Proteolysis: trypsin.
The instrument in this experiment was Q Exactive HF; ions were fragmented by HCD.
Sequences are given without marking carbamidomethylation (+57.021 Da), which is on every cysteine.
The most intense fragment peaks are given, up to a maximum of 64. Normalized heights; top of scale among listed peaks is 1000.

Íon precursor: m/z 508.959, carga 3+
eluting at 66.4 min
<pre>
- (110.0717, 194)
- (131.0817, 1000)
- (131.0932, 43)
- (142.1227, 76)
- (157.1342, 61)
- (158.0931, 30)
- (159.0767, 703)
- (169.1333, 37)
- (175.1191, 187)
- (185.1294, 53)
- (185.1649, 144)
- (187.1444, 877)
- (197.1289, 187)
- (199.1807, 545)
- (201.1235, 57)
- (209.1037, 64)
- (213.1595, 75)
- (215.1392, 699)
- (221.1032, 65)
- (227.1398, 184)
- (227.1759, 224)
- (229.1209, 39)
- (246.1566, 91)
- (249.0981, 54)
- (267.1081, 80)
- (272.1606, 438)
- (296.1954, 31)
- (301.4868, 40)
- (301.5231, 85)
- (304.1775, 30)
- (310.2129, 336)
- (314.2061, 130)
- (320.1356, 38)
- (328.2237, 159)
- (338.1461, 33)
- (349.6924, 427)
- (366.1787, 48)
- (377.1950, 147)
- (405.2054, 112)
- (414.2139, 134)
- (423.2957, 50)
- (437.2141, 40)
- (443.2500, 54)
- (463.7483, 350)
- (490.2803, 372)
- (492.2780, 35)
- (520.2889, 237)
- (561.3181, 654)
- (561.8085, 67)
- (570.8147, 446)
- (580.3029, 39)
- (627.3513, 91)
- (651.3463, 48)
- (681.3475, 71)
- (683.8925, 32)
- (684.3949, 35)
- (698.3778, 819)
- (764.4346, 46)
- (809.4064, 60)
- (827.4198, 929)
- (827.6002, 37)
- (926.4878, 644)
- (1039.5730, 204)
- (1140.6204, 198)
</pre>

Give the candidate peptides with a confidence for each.
- SALITLVEHALMAR	99%

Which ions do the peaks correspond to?
H immonium = 110.0717 | a(2) = 131.0817 | internal AL-CO = 157.1342 | y(1)-NH3 = 158.0931 | b(2) = 159.0767 | y(1) = 175.1191 | internal AL = 185.1294 | internal LV-CO = 185.1649 | internal IT-CO = 187.1444 | internal IT-H2O = 197.1289 | internal LI-CO = 199.1807 | internal HA = 209.1037 | internal LV = 213.1595 | internal IT = 215.1392 | internal LI = 227.1759 | y(2) = 246.1566 | internal EH-H2O = 249.0981 | internal EH = 267.1081 | b(3) = 272.1606 | internal TLV-H2O = 296.1954 | internal LIT-H2O = 310.2129 | internal TLV = 314.2061 | internal EHA-H2O = 320.1356 | internal LIT = 328.2237 | internal EHA = 338.1461 | y(6)²⁺ = 349.6924 | internal VEH = 366.1787 | y(3) = 377.1950 | y(7)-H2O²⁺ = 405.2054 | y(7)²⁺ = 414.2139 | internal VEHA = 437.2141 | internal TLVE = 443.2500 | y(8)²⁺ = 463.7483 | y(4) = 490.2803 | y(9)²⁺ = 520.2889 | y(5) = 561.3181 | y(10)-H2O²⁺ = 561.8085 | y(10)²⁺ = 570.8147 | y(11)²⁺ = 627.3513 | y(6)-NH3 = 681.3475 | y(12)²⁺ = 683.8925 | y(12)²⁺ iso1 = 684.3949 | y(6) = 698.3778 | y(7)-H2O = 809.4064 | y(7) = 827.4198 | y(8) = 926.4878 | y(9) = 1039.5730 | y(10) = 1140.6204

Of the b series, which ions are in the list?
b2 and b3.

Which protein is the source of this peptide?
ATP/GTP-binding protein (OGH68_26230, A0ABY6ICM1), residues 178 to 191 (not unique: other genes encoding it, 1).

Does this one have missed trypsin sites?
No missed sites.

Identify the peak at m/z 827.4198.
m/z 827.4198, ion y(7), the last 7 residues (EHALMAR), charge 1+.